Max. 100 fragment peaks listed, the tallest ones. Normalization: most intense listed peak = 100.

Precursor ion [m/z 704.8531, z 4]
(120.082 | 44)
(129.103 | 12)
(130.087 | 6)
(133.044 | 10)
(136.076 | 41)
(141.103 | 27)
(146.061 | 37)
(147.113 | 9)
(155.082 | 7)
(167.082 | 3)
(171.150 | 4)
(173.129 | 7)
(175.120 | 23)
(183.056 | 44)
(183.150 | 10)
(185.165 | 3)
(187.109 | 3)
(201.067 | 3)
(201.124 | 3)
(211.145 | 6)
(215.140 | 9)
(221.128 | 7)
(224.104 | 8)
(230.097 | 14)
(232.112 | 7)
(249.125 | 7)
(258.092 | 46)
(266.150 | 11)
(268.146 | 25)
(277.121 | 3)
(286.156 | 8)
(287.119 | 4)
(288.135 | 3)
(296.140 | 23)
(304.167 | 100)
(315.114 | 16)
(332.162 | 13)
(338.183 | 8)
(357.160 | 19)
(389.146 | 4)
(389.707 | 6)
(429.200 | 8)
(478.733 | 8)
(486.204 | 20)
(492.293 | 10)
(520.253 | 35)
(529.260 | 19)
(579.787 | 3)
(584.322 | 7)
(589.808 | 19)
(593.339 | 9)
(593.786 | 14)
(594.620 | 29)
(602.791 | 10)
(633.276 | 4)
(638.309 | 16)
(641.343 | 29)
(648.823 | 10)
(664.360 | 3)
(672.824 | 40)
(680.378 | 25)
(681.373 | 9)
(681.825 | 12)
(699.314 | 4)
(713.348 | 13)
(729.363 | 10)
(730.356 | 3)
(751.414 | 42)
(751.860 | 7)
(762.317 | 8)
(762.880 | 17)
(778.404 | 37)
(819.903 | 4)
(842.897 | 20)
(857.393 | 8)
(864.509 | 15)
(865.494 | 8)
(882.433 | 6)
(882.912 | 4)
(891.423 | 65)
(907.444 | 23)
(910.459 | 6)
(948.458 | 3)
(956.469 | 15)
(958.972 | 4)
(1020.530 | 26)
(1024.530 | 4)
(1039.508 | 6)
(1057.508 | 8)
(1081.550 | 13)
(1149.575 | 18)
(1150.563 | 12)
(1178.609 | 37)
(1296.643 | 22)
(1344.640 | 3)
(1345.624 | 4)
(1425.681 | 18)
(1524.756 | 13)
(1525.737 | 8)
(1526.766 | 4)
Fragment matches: 175.120 y1 +R, 492.293 y4 +GLF, 593.339 y5 +T, 680.378 y6 +S, 751.414 y7 +A, 864.509 y8 +I, 1024.530 y9 +C[Carbamidomethyl], 1081.550 y10 +G, 1178.609 y11 +P, 589.808 y11++, 699.314 b5, 857.393 b7 +TG, 429.200 b7++, 956.469 b8 +V, 478.733 b8++, 1057.508 b9 +T, 529.260 b9++, 602.791 b10++ +F, 638.309 b11++ +A, 681.825 b12++ +S, 819.903 b14++ +LY, 1524.756 y14-NH3, 762.880 y14-NH3++, 1039.508 b9-H2O, 520.253 b9-H2O++, 593.786 b10-H2O++, 1344.640 b12-H2O, 1345.624 b12-NH3, 672.824 b12-H2O++, 729.363 b13-H2O++, 315.114 PGC[Carbamidomethyl] internal, 120.082 immonium F, 133.044 immonium C(cam), 136.076 immonium Y
Peptide matches: {"RFHEETGVTFASLYPGC[Carbamidomethyl]IASTGLFR": 0.99}
Modifications: carbamidomethylation on C17
Share of listed intensity explained: 37%
Cleavages seen: 16 of 24

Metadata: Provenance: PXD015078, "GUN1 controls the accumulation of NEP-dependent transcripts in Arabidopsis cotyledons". Sample from Arabidopsis thaliana. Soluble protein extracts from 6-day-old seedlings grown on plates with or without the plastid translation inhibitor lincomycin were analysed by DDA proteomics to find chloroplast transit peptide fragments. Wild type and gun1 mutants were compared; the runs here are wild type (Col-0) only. The sample: strain: Col-0; genotype: wild type; material: seedlings (cotyledons); treatment: none (no lincomycin); time: 6 days after sowing; extract: soluble protein fraction. Enzyme used for proteolysis: trypsin. The experiment used Q Exactive as its mass spectrometer.